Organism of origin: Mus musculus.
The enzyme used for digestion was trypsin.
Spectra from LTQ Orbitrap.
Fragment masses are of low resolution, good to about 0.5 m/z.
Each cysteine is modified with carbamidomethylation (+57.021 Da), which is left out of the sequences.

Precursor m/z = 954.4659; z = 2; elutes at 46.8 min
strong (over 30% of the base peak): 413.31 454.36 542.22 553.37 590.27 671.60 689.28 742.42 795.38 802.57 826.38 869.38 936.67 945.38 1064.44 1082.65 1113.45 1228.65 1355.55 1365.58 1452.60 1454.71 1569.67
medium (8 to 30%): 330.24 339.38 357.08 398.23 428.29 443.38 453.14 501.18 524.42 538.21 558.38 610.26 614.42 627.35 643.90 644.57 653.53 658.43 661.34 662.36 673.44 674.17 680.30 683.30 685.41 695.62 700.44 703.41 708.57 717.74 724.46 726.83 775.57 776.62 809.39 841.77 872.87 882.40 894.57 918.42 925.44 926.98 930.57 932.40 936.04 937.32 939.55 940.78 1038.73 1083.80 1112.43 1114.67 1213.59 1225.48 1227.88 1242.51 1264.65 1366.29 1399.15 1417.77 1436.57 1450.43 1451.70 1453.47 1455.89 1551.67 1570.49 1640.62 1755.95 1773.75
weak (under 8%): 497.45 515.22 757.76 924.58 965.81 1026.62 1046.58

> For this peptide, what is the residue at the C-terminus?
It is lysine (K).

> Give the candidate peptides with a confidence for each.
VAWVSHDSTVCLVDADK[Label:13C(6)] (prob. 99%)

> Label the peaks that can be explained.
339.38: y3 or b3-18 | 357.08: b3 | 428.29: a4 | 454.36: y4 | 515.22: a5 | 553.37: y5 | 680.30: b6 | 683.30: y12^2 | 726.83: y13^2 | 795.38: b7 | 809.39: y7-17 | 826.38: y7 | 869.38: y15^2 | 882.40: b8 | 925.44: y8 | 945.38: precursor-18^2 | 1026.62: y9 | 1064.44: b10-18 | 1082.65: b10 | 1083.80: b10 iso1 | 1113.45: y10 | 1228.65: y11 | 1242.51: b11 | 1355.55: b12 | 1365.58: y12 | 1436.57: b13-18 | 1452.60: y13 | 1453.47: y13 iso1 | 1454.71: b13 | 1455.89: b13 iso1 | 1551.67: y14 or b14-18 | 1569.67: b14 | 1570.49: b14 iso1 | 1640.62: b15 | 1755.95: b16

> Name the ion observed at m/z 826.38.
The ion y7 accounts for m/z 826.38: the last 7 residues (CLVDADK), charge 1+.

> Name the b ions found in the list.
b3, b6, b7, b8, b10, b11, b12, b13, b14, b15 and b16.